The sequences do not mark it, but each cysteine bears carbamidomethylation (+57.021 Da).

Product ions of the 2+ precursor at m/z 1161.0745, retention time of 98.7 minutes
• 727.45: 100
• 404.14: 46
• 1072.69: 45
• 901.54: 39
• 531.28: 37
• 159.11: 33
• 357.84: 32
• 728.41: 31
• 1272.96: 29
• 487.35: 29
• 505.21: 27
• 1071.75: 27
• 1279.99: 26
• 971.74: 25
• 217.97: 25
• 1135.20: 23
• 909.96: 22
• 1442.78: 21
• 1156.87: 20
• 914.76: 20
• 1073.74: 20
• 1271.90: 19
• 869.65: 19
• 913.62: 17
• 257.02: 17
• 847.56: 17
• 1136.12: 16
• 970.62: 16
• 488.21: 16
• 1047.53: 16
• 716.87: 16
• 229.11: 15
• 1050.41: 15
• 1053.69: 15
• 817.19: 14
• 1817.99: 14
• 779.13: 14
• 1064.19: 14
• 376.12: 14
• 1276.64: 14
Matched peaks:
mz,ion
727.45,y(7)
404.14,b(3)
531.28,y(5)
159.11,imm. W
728.41,y(7) iso1
487.35,b(4)-H2O
505.21,b(4)
1071.75,y(10)
217.97,b(2)
1271.90,y(12)
913.62,y(8)
970.62,y(9)
1050.41,b(9)
1053.69,y(10)-H2O
779.13,y(15)++
376.12,a(3)
Leading candidate: CGWTPYDGLTVTGWPVGTVVR
Confidence: confident, 99%
Elemental formula: C106H157N27O30S
Calculated mass: 2320.1310 Da
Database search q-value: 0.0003

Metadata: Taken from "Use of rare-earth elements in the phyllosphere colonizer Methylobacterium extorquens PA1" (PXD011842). Derived from Methylorubrum extorquens PA1. Sample conditions: strain: PA1; material: bacterial cells. The peptides come from proteins digested with trypsin. MS instrument: Orbitrap Fusion | fragmentation: HCD. MS2 resolution: low (0.5 m/z tolerance).